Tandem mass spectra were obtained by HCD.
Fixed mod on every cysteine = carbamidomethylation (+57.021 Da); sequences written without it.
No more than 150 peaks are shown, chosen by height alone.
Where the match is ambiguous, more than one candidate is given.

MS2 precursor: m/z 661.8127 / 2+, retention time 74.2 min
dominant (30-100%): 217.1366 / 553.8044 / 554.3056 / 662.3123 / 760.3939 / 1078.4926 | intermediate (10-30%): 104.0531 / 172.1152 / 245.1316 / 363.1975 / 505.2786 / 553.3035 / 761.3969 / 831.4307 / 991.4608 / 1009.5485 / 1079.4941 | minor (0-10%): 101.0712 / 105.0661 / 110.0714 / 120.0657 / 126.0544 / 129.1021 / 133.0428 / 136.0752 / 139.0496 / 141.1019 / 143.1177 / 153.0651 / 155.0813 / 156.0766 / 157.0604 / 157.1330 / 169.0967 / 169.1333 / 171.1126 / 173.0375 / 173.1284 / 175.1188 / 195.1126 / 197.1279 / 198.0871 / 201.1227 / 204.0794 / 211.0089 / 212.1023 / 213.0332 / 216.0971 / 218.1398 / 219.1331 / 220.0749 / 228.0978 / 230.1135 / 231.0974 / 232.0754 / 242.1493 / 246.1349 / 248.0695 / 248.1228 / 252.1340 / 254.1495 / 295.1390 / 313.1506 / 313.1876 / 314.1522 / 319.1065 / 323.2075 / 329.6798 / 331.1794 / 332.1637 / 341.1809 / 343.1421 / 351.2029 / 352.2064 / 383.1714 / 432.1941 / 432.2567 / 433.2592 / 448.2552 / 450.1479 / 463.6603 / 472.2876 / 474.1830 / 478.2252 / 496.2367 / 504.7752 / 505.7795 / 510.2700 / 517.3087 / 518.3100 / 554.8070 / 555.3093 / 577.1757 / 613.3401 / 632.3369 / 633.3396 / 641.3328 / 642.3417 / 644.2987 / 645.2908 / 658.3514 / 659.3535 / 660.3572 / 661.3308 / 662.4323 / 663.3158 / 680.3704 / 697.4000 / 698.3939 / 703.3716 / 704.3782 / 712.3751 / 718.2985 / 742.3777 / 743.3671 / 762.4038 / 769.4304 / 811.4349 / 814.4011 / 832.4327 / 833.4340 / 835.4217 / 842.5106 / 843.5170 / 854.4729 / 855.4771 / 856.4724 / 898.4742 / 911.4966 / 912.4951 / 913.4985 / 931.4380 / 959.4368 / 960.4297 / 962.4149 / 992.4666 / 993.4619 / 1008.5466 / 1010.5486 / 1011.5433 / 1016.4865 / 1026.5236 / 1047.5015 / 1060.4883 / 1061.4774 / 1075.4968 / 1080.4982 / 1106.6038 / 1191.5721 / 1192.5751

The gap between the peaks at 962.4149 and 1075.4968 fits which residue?
Gap: 113.0819 | Match: leucine or isoleucine (L/I) | Residue mass: 113.0841

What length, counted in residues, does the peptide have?
The peptide has 12 residues.

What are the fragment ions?
Imm-Q at 101.0712 | Imm-M at 104.0531 | y1 at 120.0657 | Imm-C(cam) at 133.0428 | a2 at 217.1366 | a2 iso1 at 218.1398 | y2-18 at 230.1135 | y2-17 at 231.0974 | b2 at 245.1316 | b2 iso1 at 246.1349 | y2 at 248.1228 | b3-18 at 314.1522 | internal-SCA at 319.1065 | b3 at 332.1637 | internal-LSCA at 432.1941 | b4-18 at 474.1830 | y9^2+ at 496.2367 | y4 at 517.3087 | y4 iso1 at 518.3100 | y5 at 632.3369 | y5 iso1 at 633.3396 | y6 at 703.3716 | y6 iso1 at 704.3782 | y7-18 at 742.3777 | y7-17 at 743.3671 | y7 at 760.3939 | y7 iso1 at 761.3969 | y7 iso2 at 762.4038 | y8-17 at 814.4011 | y8 at 831.4307 | y8 iso1 at 832.4327 | y8 iso2 at 833.4340 | b9 at 962.4149 | y9 at 991.4608 | y9 iso1 at 992.4666 | y9 iso2 at 993.4619 | a10 at 1047.5015 | y10-18 at 1060.4883 | b10 at 1075.4968 | y10 at 1078.4926 | y10 iso1 at 1079.4941 | y10 iso2 at 1080.4982 | y11 at 1191.5721 | y11 iso1 at 1192.5751

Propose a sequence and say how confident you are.
MLSCAGADRLQT
Estimated confidence: firm, 99%

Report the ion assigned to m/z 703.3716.
The ion at m/z 703.3716 is y6, corresponding to the last 6 residues (ADRLQT), charge 1+.